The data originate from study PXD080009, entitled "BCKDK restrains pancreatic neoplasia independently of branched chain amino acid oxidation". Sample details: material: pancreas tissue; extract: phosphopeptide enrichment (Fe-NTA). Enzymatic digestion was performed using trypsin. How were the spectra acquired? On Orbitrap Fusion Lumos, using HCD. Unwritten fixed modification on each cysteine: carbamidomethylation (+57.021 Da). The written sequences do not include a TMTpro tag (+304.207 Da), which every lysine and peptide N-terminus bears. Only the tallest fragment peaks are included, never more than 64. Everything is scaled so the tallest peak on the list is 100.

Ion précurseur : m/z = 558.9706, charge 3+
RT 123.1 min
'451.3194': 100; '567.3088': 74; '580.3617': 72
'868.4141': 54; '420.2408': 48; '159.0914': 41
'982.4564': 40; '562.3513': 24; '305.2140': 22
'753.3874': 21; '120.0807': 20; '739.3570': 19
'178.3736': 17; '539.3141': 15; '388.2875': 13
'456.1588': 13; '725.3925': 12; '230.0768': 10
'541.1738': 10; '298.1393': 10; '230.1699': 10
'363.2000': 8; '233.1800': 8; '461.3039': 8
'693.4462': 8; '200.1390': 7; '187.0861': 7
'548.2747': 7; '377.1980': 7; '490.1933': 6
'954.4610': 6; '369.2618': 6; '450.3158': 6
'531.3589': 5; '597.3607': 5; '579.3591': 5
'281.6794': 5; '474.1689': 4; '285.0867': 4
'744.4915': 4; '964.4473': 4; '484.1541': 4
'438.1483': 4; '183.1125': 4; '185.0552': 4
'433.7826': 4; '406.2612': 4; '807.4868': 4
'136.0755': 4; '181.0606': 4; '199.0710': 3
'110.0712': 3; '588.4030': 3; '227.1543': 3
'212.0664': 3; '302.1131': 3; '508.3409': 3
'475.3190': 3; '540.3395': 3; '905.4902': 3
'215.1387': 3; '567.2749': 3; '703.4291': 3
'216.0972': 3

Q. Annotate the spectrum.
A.
451.3194,y1 +K
580.3617,y2 +E
693.4462,y3 +L
807.4868,y4 +N
420.2408,b1 +D
567.3088,b2 +F
753.3874,b3 +W
868.4141,b4 +D
982.4564,b5 +N
562.3513,y2-H2O
281.6794,y2-H2O++
905.4902,y5-NH3
964.4473,b5-H2O
539.3141,a2
725.3925,a3
954.4610,a5
230.0768,internal DN
302.1131,internal WD
120.0807,imm F
159.0914,imm W
305.2140,tag ion

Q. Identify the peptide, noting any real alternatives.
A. DFWDNLEK
Est. probability: 0.99

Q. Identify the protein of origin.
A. Apolipoprotein A-I (Apoa1, Q00623), residues 93 to 100.